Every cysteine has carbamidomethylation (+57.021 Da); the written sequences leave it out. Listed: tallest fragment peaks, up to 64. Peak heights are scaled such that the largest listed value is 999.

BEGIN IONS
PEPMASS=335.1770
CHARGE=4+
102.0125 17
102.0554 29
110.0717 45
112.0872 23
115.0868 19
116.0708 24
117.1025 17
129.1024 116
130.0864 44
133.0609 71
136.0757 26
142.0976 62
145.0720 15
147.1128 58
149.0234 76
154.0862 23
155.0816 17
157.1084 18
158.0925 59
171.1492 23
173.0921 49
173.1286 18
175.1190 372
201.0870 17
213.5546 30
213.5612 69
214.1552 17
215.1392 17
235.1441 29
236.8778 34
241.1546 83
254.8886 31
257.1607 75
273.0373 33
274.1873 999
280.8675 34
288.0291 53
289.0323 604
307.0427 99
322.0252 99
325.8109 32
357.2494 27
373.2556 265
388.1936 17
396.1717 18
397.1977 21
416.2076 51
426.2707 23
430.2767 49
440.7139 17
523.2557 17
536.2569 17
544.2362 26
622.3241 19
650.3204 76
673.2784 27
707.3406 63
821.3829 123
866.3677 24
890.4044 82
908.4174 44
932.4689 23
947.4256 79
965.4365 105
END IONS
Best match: VCRPHGNSGVVR 0.99
Molecular formula: C54H92N22O16S; Theoretical neutral mass: 1336.6782 Da; Mass error: +0.5 ppm; Explained intensity: 53%; Order taken from the database: V1-R3, P4-H5
Marked peaks: y1 175.1190, y2 274.1873, y3 373.2556, y4 430.2767, b3 416.2076, b5 650.3204, b6 707.3406, b7 821.3829, b8 908.4174, b9 965.4365, y1-H2O 157.1084, y1-NH3 158.0925, y2-NH3 257.1607, b8-H2O 890.4044, b9-H2O 947.4256, a5 622.3241, imm H 110.0717, imm R-NH3 112.0872

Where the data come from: The sample was prepared from Nicotiana benthamiana. Sample details: material: leaf; extract: streptavidin-enriched biotinylated proteins; treatment: biotin labelling; method: Q Exactive HF, top7; pooled peak list. Digestion protease: trypsin. Charge deconvolution was applied to those fragments whose charge was readable.